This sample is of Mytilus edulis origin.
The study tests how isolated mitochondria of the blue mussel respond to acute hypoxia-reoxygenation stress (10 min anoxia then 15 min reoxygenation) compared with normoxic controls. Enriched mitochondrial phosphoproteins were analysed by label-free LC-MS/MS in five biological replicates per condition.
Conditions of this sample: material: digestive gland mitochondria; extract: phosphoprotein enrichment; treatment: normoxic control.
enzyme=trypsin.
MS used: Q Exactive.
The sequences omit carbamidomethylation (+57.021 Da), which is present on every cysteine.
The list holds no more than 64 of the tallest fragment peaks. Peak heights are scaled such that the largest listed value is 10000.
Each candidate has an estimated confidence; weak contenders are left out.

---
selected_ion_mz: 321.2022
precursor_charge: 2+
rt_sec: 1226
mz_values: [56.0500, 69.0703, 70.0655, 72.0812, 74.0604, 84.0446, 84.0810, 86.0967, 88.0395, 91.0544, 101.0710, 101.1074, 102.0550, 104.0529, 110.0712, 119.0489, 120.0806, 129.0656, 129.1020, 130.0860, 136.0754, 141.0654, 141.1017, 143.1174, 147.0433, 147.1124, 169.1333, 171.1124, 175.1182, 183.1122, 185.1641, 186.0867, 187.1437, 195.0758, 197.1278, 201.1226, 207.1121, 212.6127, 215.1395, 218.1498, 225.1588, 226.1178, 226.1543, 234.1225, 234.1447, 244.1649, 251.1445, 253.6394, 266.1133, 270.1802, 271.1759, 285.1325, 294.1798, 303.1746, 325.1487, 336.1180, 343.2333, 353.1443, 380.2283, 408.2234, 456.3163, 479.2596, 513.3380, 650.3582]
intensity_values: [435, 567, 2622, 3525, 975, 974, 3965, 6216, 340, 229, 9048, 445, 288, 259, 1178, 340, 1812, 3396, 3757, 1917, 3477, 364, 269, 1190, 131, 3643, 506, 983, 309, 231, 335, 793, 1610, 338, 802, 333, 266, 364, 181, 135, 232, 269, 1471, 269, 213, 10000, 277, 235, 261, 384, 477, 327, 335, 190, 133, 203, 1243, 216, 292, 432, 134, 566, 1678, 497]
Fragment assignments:
70.0655  P immonium
72.0812  V immonium
84.0810  K-NH3 immonium
86.0967  L/I immonium
101.0710  a2+
101.1074  K immonium
129.0656  b2+
129.1020  y1-H2O+
130.0860  y1-NH3+
143.1174  internal GL-CO
147.1124  y1+
169.1333  internal VP-CO
171.1124  internal GL
186.0867  b3+
197.1278  internal VP
226.1543  y2-H2O+
244.1649  y2+
270.1802  internal GLV
343.2333  y3+
380.2283  b5-H2O+
456.3163  y4+
513.3380  y5+
ID: GAGLVPK - very likely, 95%
Elemental formula: C29H52N8O8
Theoretical neutral mass: 640.3908 Da
Bond coverage: 5 of 6
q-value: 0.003
Protein match: Coronin (MEDL_4686, A0A8S3Q202)
Location: 290-296
Species: Mytilus edulis
Measured neutral mass: 640.390 Da